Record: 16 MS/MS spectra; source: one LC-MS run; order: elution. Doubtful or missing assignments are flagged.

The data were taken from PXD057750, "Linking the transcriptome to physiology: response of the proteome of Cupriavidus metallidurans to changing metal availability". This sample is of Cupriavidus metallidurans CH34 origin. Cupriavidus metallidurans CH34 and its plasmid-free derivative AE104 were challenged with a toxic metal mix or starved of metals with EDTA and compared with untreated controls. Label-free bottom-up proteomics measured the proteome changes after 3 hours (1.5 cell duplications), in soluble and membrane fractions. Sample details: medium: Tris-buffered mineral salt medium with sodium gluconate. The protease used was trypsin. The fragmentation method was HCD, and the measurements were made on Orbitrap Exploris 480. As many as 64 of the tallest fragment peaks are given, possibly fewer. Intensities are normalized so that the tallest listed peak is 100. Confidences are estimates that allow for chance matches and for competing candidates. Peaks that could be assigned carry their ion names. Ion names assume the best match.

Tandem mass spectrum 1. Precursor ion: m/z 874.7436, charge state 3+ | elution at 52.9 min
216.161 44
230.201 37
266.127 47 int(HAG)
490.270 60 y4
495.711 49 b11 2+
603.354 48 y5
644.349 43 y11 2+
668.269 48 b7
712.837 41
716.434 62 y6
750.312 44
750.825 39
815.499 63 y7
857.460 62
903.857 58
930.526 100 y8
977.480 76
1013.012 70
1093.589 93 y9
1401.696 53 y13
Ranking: {"DDSAAHAGHAGAASGGGHYDVLIVSER with an M+2 precursor": 0.90}
Modifications: none; Bond coverage: 10 of 26

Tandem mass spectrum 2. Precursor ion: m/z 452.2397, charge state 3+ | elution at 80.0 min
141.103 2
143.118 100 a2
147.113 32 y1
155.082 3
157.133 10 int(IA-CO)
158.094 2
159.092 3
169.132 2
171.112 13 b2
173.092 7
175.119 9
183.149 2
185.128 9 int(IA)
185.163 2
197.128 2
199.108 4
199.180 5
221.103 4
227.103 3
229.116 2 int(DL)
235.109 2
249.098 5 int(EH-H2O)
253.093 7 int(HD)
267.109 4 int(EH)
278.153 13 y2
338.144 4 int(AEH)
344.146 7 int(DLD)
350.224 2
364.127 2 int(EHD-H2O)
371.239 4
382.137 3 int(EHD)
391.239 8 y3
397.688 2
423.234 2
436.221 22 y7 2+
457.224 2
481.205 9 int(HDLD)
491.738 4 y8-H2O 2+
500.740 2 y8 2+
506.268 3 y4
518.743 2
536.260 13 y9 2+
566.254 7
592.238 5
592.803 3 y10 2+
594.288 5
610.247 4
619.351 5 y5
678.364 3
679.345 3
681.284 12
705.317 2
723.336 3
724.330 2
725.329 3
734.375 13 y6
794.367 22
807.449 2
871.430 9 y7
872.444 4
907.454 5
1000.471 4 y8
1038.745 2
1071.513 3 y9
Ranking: {"GLIAEHDLDLMK": 0.99}
Modifications: none; Error: +0.8 ppm; Bond coverage: 10 of 11; Termini: one end was not made by the enzyme

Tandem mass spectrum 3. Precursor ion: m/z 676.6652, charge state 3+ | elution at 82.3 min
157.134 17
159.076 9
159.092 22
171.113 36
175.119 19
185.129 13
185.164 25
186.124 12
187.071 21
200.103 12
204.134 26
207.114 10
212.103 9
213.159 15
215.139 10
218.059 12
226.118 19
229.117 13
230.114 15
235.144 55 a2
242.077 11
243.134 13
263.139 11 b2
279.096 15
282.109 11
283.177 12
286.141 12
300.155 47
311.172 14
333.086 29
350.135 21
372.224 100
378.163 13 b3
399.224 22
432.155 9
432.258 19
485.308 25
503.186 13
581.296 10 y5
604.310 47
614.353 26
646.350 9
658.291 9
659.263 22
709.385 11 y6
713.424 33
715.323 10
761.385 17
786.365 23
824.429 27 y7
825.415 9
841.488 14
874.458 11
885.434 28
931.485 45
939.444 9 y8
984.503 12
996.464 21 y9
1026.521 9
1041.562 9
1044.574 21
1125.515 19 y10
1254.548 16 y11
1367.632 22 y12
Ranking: {"VYDALVLEEGN[Deamidated]DKSFAEK": 0.98}
Modifications: deamidation on N11; Error: +0.1 ppm; Bond coverage: 10 of 17

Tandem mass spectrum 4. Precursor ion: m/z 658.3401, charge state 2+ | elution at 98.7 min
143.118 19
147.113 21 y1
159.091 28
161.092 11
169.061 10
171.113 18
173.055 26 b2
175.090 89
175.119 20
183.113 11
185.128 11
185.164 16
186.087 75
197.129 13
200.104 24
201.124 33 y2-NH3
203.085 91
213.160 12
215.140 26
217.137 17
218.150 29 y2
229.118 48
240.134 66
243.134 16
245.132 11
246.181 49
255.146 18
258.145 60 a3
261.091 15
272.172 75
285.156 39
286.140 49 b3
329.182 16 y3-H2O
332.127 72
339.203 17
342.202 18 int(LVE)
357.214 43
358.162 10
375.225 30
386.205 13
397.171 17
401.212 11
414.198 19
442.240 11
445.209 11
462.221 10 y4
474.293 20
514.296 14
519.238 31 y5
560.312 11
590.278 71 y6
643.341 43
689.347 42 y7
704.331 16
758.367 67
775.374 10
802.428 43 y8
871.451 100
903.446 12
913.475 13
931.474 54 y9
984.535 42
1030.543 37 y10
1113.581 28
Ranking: {"GN[Deamidated]LVELVAGDEAK": 0.98}
Modifications: deamidation on N2; Error: -0.8 ppm; Bond coverage: 10 of 12

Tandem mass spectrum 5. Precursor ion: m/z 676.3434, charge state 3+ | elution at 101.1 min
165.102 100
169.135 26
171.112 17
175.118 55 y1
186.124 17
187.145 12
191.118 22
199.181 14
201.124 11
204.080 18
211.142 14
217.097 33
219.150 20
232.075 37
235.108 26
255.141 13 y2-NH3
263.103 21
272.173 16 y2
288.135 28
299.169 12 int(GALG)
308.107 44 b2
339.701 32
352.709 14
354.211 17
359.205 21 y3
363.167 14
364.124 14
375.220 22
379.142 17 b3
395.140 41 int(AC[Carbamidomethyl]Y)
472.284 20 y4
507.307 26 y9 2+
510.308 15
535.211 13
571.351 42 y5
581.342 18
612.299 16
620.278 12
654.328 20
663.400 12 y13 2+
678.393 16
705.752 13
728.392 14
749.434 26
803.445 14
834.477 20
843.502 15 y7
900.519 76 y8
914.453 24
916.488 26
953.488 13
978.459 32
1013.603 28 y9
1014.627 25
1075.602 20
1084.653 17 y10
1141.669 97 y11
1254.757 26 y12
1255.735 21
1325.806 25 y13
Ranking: {"FC[Carbamidomethyl]AC[Carbamidomethyl]YAIGALGSK[Carbamidomethyl]VISPR": 0.75, "another sequence or form": 0.25}

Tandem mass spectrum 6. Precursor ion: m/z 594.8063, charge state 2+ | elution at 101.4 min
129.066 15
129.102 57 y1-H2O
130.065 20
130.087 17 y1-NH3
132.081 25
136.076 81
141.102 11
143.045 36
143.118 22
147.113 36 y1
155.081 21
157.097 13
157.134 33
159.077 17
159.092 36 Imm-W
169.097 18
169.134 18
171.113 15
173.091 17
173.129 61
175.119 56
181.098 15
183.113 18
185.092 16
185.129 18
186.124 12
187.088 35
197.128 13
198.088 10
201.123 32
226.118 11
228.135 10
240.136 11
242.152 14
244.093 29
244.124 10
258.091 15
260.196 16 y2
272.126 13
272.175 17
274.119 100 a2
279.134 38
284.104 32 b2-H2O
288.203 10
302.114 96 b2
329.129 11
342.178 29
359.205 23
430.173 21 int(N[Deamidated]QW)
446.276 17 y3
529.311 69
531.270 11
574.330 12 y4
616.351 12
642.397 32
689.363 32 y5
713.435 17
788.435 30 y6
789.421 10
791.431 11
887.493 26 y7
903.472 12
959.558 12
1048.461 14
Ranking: {"DWVVN[Deamidated]QWIK": 0.98}
Modifications: deamidation on N5; Error: +0.5 ppm; Bond coverage: 7 of 8

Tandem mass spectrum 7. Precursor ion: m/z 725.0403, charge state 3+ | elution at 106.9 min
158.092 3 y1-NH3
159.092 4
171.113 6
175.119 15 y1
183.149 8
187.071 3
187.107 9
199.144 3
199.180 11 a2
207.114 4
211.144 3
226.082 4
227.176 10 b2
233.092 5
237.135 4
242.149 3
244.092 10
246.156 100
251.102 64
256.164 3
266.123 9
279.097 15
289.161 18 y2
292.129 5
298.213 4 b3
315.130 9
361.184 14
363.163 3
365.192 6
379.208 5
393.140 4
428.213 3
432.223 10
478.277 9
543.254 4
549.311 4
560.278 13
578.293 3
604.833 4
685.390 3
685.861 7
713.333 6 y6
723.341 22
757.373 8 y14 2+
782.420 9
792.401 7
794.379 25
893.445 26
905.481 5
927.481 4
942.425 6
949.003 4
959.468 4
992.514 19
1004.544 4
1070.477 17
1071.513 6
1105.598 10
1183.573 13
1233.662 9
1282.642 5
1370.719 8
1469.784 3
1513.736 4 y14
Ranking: {"LLAAAGYPDGFGLTLHATN[Deamidated]NR": 0.75, "LLAAAGYPDGFGLTLHATNN[Deamidated]R": 0.05, "another sequence or form": 0.20}

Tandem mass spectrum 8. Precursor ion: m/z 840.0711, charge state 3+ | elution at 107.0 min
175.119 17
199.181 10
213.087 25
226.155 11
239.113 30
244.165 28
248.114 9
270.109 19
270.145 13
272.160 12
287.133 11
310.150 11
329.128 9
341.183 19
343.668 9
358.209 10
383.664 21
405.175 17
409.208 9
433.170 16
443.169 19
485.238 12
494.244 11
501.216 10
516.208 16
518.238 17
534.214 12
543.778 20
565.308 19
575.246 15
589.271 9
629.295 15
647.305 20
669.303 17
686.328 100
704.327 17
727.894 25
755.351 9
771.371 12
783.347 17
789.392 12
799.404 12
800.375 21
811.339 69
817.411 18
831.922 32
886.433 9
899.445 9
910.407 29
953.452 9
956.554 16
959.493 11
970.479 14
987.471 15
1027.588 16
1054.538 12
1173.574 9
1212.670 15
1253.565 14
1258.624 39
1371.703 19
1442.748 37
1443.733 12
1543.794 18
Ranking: no peptide assigned

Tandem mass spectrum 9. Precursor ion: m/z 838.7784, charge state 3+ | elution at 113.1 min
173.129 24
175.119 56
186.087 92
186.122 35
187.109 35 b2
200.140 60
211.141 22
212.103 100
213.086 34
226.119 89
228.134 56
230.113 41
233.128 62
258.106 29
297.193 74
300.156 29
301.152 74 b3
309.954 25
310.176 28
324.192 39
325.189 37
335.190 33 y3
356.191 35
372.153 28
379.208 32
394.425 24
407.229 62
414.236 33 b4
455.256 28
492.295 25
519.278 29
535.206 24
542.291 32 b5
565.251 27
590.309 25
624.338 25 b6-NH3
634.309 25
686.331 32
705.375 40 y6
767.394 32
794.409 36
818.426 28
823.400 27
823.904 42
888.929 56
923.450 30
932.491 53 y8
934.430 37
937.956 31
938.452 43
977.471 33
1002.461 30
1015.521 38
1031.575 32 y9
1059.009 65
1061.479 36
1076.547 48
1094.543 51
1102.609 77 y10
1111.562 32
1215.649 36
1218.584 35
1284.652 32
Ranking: {"SVNIQVGAQDGQTIAVNLQEISTK with an M+1 precursor": 0.90}
Modifications: none; Bond coverage: 9 of 23

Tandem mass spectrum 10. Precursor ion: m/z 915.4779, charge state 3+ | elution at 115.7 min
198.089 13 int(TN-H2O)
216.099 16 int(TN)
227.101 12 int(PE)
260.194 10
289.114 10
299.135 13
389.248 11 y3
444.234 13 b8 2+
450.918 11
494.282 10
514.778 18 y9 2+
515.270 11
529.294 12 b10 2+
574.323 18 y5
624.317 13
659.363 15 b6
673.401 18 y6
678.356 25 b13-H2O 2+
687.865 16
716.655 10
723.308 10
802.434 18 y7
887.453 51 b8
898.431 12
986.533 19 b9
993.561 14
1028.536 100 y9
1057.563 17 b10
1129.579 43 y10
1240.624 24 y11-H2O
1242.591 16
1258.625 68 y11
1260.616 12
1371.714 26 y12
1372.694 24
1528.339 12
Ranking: {"K[Carbamidomethyl]VM[Oxidation]VGAIDVATNTIETPEEVANTLR": 0.45, "[Carbamidomethyl]-KVM[Oxidation]VGAIDVATNTIETPEEVANTLR": 0.30, "another sequence or form": 0.25}

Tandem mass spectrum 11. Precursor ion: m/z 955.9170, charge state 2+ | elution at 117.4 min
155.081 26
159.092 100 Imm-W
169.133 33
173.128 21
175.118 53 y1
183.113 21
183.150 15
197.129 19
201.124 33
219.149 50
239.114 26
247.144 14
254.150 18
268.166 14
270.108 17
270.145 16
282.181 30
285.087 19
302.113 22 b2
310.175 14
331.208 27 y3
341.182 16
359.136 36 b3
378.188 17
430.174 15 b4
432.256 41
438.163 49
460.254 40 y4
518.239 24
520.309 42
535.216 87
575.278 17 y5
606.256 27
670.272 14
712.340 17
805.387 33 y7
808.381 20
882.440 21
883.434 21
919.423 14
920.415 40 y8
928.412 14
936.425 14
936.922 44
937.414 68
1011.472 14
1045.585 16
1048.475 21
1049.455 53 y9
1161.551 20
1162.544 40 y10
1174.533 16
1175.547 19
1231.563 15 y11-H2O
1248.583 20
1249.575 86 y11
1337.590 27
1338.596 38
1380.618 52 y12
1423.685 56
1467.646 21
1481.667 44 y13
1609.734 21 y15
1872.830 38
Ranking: {"WDGATMSLEDMVN[Deamidated]EGVR": 0.99}
Modifications: deamidation on N13; Error: +0.4 ppm; Bond coverage: 13 of 16

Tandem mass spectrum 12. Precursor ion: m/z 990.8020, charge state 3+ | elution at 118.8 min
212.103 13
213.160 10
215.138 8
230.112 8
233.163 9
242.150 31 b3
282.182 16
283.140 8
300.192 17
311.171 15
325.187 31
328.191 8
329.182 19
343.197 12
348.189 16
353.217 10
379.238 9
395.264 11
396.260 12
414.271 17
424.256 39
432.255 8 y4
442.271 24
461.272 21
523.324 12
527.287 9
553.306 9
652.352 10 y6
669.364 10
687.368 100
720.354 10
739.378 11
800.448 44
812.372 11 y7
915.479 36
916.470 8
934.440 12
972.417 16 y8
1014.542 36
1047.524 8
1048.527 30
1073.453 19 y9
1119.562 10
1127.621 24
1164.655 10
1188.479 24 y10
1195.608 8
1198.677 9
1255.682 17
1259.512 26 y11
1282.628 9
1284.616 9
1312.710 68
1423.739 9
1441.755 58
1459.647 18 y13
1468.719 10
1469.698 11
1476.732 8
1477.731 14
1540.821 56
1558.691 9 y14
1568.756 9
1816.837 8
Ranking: {"ALGAWN[Deamidated]GYLHAGTVVSLADTC[Carbamidomethyl]C[Carbamidomethyl]GYGTVR": 0.90}
Modifications: deamidation on N6, carbamidomethylation on C21 and carbamidomethylation on C22; Error: +1.4 ppm; Bond coverage: 10 of 27

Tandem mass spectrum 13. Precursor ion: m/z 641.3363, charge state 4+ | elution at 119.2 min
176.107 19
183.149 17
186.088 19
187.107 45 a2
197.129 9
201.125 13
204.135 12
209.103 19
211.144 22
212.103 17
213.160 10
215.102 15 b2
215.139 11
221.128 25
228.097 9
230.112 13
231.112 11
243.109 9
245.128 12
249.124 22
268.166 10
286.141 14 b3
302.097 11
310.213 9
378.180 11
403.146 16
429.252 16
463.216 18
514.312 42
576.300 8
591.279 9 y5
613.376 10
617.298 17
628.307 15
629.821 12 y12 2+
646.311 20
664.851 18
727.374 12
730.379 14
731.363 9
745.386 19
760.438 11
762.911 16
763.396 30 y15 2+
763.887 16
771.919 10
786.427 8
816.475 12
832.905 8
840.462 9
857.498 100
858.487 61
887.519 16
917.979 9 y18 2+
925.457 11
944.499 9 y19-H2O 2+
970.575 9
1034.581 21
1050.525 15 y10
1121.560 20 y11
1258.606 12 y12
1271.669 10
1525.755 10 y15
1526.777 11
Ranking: {"DVAAGGQGAPLVPAVHAALFGAADETR with an M+1 precursor": 0.80, "another sequence or form": 0.20}

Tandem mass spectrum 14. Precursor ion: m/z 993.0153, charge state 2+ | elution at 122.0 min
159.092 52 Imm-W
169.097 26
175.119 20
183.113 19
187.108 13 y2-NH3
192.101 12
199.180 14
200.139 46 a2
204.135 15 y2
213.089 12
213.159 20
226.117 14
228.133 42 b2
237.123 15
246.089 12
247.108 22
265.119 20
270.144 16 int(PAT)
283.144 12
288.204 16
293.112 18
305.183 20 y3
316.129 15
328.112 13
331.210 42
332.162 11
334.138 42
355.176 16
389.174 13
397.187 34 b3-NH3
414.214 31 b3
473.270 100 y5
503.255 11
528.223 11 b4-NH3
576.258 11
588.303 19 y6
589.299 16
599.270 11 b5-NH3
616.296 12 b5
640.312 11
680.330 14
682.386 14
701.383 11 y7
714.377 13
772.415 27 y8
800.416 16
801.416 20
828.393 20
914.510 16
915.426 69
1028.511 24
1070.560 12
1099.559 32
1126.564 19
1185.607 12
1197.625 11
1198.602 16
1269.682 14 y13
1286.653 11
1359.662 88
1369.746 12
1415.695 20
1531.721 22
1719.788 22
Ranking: {"QVWMAVGNNLVALDPATGK with an M+1 precursor": 0.35, "QVWMAVGN[Deamidated]NLVALDPATGK": 0.30, "QVWMAVGNN[Deamidated]LVALDPATGK": 0.20}

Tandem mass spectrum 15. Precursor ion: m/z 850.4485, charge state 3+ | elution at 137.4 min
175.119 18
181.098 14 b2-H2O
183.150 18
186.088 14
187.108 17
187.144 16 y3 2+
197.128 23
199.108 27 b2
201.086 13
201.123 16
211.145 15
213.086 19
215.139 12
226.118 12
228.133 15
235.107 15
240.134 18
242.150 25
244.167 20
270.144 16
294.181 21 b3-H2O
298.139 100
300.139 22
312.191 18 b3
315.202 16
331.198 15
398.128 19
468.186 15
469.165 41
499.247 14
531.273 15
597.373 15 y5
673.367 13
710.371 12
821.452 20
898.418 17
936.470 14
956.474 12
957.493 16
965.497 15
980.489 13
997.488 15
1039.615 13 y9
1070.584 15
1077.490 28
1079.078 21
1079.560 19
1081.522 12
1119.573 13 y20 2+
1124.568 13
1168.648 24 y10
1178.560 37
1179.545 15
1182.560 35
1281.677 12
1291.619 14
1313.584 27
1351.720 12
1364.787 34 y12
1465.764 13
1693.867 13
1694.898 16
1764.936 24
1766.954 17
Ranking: {"PTLLSAEQEESPVEETLVSHLLK": 0.85, "another sequence or form": 0.15}
Modifications: none; Error: -1.4 ppm; Bond coverage: 7 of 22; Termini: one end was not made by the enzyme

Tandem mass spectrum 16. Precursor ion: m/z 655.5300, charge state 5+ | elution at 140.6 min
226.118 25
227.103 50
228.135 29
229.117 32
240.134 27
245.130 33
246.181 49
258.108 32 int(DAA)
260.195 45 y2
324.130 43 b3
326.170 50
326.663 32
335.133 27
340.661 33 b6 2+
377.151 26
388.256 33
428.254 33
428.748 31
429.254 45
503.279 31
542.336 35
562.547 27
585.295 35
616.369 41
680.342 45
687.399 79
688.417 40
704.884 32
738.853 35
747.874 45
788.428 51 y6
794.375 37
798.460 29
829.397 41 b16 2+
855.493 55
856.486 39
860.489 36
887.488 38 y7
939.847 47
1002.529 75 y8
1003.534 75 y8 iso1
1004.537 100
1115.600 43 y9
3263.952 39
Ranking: {"AHDLGWQVAIHAN[Deamidated]GDAAIDTTLDVYEHVLK": 0.85, "another sequence or form": 0.15}
Modifications: deamidation on N13; Error: +1.0 ppm; Bond coverage: 8 of 29